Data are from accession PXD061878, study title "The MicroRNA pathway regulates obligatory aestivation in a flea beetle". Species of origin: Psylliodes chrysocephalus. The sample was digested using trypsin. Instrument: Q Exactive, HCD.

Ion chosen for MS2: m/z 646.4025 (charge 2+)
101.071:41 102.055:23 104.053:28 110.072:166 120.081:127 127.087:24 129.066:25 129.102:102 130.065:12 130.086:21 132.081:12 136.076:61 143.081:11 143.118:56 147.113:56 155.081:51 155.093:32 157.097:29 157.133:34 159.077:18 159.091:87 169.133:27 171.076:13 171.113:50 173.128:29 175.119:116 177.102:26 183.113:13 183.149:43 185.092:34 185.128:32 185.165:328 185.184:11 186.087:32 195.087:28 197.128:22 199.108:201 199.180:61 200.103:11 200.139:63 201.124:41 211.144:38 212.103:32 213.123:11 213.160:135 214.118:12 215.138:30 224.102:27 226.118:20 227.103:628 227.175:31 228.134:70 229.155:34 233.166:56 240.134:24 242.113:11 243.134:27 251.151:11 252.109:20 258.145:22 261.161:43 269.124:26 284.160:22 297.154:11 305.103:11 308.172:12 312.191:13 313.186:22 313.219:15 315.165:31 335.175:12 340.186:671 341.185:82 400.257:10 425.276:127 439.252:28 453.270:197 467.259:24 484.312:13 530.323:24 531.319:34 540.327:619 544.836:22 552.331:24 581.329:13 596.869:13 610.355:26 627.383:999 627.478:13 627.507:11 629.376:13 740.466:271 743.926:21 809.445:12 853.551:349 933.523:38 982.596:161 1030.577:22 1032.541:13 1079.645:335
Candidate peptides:
1. VLPEIIPILER - 0.99
Modifications: none; Mass error: -0.5 ppm; Taxon: Psylliodes chrysocephalus; Order not fixed by the main ion series: P7-E10
Marked peaks: 102.055 (imm. E); 175.119 (y1); 183.149 (int. LP-CO); 185.165 (a2); 199.108 (int. PE-CO); 199.180 (int. II-CO); 211.144 (int. LP); 213.160 (b2); 215.138 (int. EI-CO); 227.103 (int. PE); 227.175 (int. II); 243.134 (int. EI); 340.186 (int. LPE); 439.252 (b4); 453.270 (int. LPEI); 531.319 (y9-H2O(2+)); 540.327 (y9(2+)); 596.869 (y10(2+)); 610.355 (y5-NH3); 627.383 (y5); 740.466 (y6); 853.551 (y7); 982.596 (y8); 1079.645 (y9)